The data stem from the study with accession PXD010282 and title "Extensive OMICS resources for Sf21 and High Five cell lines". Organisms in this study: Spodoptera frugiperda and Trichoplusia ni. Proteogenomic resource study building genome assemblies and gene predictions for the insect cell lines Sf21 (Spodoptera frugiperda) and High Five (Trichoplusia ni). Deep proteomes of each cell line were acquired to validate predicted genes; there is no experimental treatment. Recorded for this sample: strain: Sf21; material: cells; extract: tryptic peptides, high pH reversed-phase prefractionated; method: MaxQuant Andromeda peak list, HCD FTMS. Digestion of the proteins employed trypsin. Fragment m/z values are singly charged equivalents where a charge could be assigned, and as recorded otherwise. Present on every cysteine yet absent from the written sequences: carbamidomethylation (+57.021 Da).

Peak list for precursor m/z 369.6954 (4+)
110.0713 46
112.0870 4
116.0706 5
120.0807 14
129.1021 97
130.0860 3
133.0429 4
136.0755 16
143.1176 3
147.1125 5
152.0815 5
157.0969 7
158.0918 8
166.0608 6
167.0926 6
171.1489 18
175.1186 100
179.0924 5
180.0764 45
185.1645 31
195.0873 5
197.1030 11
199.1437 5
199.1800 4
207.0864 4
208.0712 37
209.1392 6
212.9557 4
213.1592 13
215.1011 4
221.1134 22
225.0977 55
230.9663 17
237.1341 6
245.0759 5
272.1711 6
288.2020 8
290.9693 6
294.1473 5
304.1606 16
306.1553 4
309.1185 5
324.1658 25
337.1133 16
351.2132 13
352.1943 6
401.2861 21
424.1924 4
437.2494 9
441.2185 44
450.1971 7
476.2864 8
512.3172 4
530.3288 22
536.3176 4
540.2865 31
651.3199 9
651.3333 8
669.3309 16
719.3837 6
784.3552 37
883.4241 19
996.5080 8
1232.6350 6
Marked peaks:
| m/z | ion |
|---|---|
| 175.12 | y1 |
| 129.10 | a2 |
| 225.10 | int SH |
| 110.07 | H immonium |
| 441.22 | y3 |
| 784.36 | y6 |
| 185.16 | int VL-CO |
| 540.29 | y4 |
| 324.17 | int VSH |
| 221.11 | y3²⁺ |
| 883.42 | y7 |
| 669.33 | y5 |
| 304.16 | y2 |
| 213.16 | int VL |
| 197.10 | int SH-CO |
| 651.32 | y5-H2O |
| 437.25 | int SHVL |
| 996.51 | y8 |
| 158.09 | y1-NH3 |
| 157.10 | b2 |
| 237.13 | int HV |
| 1232.64 | y10 |
| 209.14 | int HV-CO |
| 245.08 | int DE |
| 207.09 | int SH-H2O |
| 306.16 | int VSH-H2O |
| 424.19 | y3-NH3 |
| 215.10 | int VD |
| 112.09 | R-NH3 immonium |
ID: GVSHVLVDEVHER
Estimated probability: 0.99
Other candidates: none close
Chemical formula: C63H102N20O21
Monoisotopic mass: 1474.7528 Da
Precursor mass error: -0.2 ppm
Share of listed intensity explained: 65%
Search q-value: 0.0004
Measured neutral mass: 1474.752 Da
Residues whose order the peaks leave open: G1-V2, H4-V5